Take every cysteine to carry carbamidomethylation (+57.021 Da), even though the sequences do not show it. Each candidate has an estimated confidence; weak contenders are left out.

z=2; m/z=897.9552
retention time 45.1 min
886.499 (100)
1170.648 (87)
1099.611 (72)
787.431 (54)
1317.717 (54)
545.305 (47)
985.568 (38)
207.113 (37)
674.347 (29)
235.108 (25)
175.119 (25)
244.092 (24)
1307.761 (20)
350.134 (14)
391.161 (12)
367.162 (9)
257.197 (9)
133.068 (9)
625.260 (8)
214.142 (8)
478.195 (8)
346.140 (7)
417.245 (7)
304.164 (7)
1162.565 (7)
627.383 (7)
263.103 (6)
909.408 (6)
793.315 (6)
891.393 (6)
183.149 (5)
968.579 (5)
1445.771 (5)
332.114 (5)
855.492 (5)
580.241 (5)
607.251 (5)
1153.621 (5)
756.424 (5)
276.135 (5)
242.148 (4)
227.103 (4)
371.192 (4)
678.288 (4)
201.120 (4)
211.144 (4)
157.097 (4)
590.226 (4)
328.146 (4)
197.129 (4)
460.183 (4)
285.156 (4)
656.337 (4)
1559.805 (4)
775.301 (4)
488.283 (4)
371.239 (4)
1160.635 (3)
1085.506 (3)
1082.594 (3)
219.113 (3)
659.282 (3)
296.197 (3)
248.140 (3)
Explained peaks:
175.119 → y1
304.164 → y2
417.245 → y3
488.283 → y4
545.305 → y5
674.347 → y6
787.431 → y7
886.499 → y8
985.568 → y9
1099.611 → y10
1170.648 → y11
1317.717 → y12
1445.771 → y13
235.108 → b2
350.134 → b3
478.195 → b4
625.260 → b5
909.408 → b8
656.337 → y6-H2O
1082.594 → y10-NH3
1153.621 → y11-NH3
460.183 → b4-H2O
607.251 → b5-H2O
678.288 → b6-H2O
793.315 → b7-NH3
891.393 → b8-H2O
207.113 → a2
219.113 → int FA
242.148 → int GAL
244.092 → int DQ
248.140 → int QF-CO
263.103 → int FD
276.135 → int QF
285.156 → int ANV
371.192 → int LEGA
391.161 → int FDQ
Peptide call: SFDQFANVVLEGALER (99%)
Chemical formula: C80H123N21O26 | Monoisotopic mass: 1793.8948 Da | Matched intensity: 82% | Cleavages seen: 14 of 15 | Order not shown by the fragments: S1-F2

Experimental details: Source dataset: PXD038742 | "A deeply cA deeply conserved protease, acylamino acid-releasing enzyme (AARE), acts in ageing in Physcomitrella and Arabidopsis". Enzymatic digestion was performed using trypsin. Instrument used: Q Exactive.